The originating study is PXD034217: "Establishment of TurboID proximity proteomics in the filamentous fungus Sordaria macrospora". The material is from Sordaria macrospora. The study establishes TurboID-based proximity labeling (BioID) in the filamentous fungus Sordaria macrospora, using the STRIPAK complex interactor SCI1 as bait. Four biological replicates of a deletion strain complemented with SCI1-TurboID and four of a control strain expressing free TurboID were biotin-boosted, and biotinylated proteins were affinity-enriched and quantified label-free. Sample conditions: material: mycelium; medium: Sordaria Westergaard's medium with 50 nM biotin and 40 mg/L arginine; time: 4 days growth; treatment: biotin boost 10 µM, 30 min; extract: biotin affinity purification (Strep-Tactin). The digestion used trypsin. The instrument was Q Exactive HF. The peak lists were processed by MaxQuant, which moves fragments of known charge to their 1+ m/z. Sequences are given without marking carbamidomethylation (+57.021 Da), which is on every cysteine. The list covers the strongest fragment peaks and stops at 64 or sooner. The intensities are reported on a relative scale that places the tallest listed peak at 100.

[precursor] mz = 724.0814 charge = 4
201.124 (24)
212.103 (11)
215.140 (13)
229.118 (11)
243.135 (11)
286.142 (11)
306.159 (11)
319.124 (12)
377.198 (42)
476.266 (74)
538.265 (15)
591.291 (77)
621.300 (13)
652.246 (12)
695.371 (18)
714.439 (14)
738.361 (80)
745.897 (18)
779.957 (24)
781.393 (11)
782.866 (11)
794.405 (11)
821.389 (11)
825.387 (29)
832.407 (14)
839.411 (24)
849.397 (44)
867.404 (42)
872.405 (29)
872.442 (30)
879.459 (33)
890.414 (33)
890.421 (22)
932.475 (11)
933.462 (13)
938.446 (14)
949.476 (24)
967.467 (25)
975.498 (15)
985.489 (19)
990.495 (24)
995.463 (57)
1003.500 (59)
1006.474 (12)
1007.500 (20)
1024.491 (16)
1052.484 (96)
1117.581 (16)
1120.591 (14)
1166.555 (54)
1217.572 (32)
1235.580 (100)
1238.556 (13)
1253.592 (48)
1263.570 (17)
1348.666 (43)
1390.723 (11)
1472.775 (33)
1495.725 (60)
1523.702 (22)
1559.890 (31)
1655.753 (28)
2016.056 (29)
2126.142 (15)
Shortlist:
1) ETSHALHNLYSLECWGGAT(+27.99)FDVAMR, 90%
Modified residues: formylation on T19
Mass error: +0.2 ppm
Bonds covered: 15 of 24
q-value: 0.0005
Protein: Pyruvate carboxylase (SMACR_05967, A0A8S8ZUM7)
Protein's organism: Sordaria macrospora
Ion assignments:
ion	m/z
int SL	201.124
int LE-CO	215.140
int LE	243.135
int DVA	286.142
y2	306.159
y3	377.198
y4	476.266
y5	591.291
b6-H2O	621.300
y6	738.361
y7-H2O	849.397
y7	867.404
b8-H2O	872.405
b8	890.414
y8	938.446
a9	975.498
b9-H2O	985.489
y9	995.463
b9	1003.500
y10	1052.484
b10	1166.555
b11-H2O	1235.580
y11	1238.556
b11	1253.592
b12-H2O	1348.666
b13	1495.725
b14	1655.753